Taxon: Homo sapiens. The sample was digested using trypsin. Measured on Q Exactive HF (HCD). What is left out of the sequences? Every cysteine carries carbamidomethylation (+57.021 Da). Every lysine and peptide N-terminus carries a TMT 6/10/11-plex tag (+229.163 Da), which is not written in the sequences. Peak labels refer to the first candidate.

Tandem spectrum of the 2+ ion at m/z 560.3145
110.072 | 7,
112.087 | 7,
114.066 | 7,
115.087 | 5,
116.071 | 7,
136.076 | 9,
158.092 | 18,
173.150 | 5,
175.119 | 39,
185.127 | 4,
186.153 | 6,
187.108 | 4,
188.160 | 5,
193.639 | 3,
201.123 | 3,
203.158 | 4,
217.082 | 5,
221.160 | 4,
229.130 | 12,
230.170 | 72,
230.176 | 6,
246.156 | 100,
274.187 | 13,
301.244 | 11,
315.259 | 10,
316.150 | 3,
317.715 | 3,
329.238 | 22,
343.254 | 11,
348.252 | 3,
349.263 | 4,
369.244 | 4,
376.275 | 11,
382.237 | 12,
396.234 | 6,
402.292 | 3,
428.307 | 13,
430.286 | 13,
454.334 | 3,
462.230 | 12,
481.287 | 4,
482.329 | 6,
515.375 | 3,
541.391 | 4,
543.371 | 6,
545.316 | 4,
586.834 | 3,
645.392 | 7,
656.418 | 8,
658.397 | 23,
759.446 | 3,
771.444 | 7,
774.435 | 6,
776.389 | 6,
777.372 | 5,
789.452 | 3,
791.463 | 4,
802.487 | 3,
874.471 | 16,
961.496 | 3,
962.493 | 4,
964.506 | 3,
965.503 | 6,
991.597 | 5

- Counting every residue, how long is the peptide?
  Its length is 8 residues.

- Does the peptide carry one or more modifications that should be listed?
  No, nothing to report.

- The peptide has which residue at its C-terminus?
  Arginine, written R.

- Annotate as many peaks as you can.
  112.09 immonium R-NH3, 158.09 y1-NH3, 175.12 y1, 201.12 internal SL, 217.08 internal DT, 229.13 y2-NH3, 230.17 whole tag, 246.16 y2, 315.26 a1, 316.15 internal SLD, 343.25 b1, 402.29 a2, 430.29 b2, 462.23 y4, 515.38 a3, 543.37 b3, 658.40 b4, 759.45 b5, 777.37 y7, 874.47 b6

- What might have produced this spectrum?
  LSLDTDAR
Match probability: 99%

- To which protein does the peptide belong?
  SAFB-like transcription modulator (SLTM, Q9NWH9), residues 747 to 754.